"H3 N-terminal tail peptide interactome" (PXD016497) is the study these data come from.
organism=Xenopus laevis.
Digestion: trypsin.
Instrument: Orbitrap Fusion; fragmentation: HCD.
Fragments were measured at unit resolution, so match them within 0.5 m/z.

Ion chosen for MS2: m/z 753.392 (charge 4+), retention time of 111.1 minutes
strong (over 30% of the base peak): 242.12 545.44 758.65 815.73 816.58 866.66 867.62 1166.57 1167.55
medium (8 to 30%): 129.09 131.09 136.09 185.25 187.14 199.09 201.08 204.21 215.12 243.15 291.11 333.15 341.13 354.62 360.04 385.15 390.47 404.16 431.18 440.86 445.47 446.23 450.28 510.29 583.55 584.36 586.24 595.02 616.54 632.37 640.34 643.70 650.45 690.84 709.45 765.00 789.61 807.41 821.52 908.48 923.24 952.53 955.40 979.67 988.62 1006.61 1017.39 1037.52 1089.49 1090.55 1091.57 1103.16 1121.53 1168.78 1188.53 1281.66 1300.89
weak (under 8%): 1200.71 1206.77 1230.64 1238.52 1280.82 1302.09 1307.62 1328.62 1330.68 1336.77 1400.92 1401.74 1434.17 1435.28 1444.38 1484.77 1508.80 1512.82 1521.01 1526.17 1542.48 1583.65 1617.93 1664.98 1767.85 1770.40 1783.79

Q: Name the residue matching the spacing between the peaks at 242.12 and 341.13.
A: The gap amounts to 99.01; the matching residue is valine (V) at residue mass 99.07.

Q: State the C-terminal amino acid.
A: K = lysine.

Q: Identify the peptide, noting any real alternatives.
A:
  LQVEHTVTEEITDVDLVHAQIHVAEGK - 0.99

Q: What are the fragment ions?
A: y2+ at 204.21 | y3+ at 333.15 | y4+ at 404.16 | y6+ at 640.34 | y9+ at 952.53 | y10+ at 1089.49 | y10++ at 545.44 | y11+ at 1188.53 | y11++ at 595.02 | y14++ at 758.65 | y15++ at 815.73 | y16++ at 866.66 | y17++ at 923.24 | b2+ at 242.12 | b3+ at 341.13 | b6++ at 354.62 | b7+ at 807.41 | b8+ at 908.48 | b9+ at 1037.52 | b10+ at 1166.57 | b12++ at 690.84 | y1-H2O+ at 129.09 | y2-NH3+ at 187.14 | b24-H2O++ at 1330.68 | y10+ iso1 at 1090.55 | b10+ iso1 at 1167.55

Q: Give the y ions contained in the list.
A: y2, y3, y4, y6, y9, y10, y11, y14, y15, y16 and y17.

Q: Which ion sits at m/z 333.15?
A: At m/z 333.15 the ion is y3+, which denotes the last 3 residues (EGK), charge 1+.

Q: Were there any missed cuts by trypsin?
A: Zero missed sites.